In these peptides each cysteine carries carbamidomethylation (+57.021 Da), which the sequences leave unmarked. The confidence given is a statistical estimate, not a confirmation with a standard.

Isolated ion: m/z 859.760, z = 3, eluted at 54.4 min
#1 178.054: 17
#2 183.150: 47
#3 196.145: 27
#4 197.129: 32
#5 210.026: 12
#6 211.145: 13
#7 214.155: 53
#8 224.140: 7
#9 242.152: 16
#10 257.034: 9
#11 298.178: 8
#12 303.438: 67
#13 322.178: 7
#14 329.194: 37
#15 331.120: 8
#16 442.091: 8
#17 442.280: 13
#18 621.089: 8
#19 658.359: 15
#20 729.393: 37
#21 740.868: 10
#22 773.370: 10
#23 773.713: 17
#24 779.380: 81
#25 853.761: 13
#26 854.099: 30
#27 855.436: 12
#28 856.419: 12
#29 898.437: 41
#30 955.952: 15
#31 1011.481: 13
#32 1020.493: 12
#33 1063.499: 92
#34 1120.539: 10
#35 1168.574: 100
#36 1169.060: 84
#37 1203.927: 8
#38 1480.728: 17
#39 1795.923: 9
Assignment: QLPISQDSLDSSSSSSTKASELPGR (90%)
Intensity explained: 65%
Bond coverage: 9 of 24
From protein: [histone H3]-lysine(36) N-trimethyltransferase (Dvir\GJ13235, B4LGJ8)
Position in protein: 829-853
Precursor neutral mass: 2576.258 Da
Stretches of unproven order: Q1-L2, P3-I4, S5-Q6, S8-D10, S11-K18, S20-E21, P23-R25
What each peak is:
int(LP-CO): 183.150
int(LP): 211.145
a2: 214.155
b2-H2O: 224.140
b2: 242.152
int(PIS): 298.178
b3-NH3: 322.178
y3: 329.194
y4: 442.280
y6: 658.359
y7: 729.393
y15^2+: 740.868
y23^3+: 779.380
precursor-H2O^3+: 853.761
precursor-H2O^3+ isotope: 854.099
y18^2+: 898.437
y19^2+: 955.952
y20-NH3^2+: 1011.481
y21^2+: 1063.499
y23^2+: 1168.574
y15: 1480.728

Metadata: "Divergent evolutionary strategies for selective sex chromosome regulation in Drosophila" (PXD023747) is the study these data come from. Species sampled: Drosophila virilis. The digesting enzyme was trypsin. For these measurements the instrument was Q Exactive HF and fragmentation was done by HCD.